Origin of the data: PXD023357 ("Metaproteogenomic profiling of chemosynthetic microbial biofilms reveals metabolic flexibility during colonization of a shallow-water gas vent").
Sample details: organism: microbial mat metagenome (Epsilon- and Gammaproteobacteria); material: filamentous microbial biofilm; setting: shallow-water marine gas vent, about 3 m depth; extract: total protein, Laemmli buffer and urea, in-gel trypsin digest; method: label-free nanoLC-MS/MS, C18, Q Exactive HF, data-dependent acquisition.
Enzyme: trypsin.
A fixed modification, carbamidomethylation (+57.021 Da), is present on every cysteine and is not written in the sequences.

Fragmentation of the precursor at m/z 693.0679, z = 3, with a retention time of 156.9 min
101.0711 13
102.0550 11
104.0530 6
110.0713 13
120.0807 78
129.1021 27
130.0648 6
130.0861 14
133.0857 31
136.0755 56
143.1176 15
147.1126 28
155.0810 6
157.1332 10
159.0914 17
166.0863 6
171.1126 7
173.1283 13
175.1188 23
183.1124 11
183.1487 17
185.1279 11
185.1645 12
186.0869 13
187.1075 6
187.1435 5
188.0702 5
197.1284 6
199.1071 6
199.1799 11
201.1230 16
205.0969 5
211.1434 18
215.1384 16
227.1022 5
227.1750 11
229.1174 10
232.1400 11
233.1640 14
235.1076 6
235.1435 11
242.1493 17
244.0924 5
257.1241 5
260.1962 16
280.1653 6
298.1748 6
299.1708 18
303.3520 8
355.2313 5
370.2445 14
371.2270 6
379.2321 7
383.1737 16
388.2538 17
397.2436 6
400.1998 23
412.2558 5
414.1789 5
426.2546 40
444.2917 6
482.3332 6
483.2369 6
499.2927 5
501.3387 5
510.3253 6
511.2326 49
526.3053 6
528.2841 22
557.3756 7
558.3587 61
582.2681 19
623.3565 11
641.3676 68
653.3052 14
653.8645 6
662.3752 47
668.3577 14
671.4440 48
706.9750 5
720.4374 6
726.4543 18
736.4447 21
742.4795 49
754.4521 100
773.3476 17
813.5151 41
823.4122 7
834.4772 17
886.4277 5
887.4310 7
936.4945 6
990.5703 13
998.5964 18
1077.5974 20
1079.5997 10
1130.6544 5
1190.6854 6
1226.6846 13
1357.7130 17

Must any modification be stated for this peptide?
Negative.

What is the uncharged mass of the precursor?
(m/z − 1.00728) × 3 = 2076.182 Da.

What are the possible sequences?
LPLSVMIPPMGQAALGIQIK (98%)

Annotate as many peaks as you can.
101.0711 is Q immonium, 104.0530 is M immonium, 129.1021 is y(1)-18, 130.0861 is y(1)-17, 147.1126 is y(1), 183.1487 is a(2), 211.1434 is b(2), 242.1493 is int ALG, 257.1241 is int GQA, 260.1962 is y(2), 280.1653 is int PLS-18, 298.1748 is int PLS, 299.1708 is int GIQ, 355.2313 is int IQI, 370.2445 is y(3)-18, 371.2270 is y(3)-17, 383.1737 is int PPMG, 388.2538 is y(3), 397.2436 is int PLSV, 412.2558 is int LGIQ, 414.1789 is int PMGQ, 482.3332 is a(5), 501.3387 is y(4), 510.3253 is b(5), 511.2326 is int PPMGQ, 528.2841 is int PLSVM, 558.3587 is y(5), 582.2681 is int PPMGQA, 623.3565 is b(6)-18, 641.3676 is b(6), 653.8645 is y(13)-17^2, 662.3752 is y(13)^2, 671.4440 is y(6), 726.4543 is a(7), 736.4447 is b(7)-18, 742.4795 is y(7), 754.4521 is b(7), 813.5151 is y(8), 998.5964 is y(10), 1079.5997 is b(10), 1226.6846 is y(12)

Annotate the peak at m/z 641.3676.
The ion at m/z 641.3676 is b(6), corresponding to the first 6 residues (LPLSVM), charge 1+.

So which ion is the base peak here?
That's b(7) at m/z 754.4521, in other words the first 7 residues (LPLSVMI), charge 1+.

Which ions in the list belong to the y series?
y1, y2, y3, y4, y5, y6, y7, y8, y10, y12 and y13.

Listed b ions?
b2, b5, b6, b7 and b10.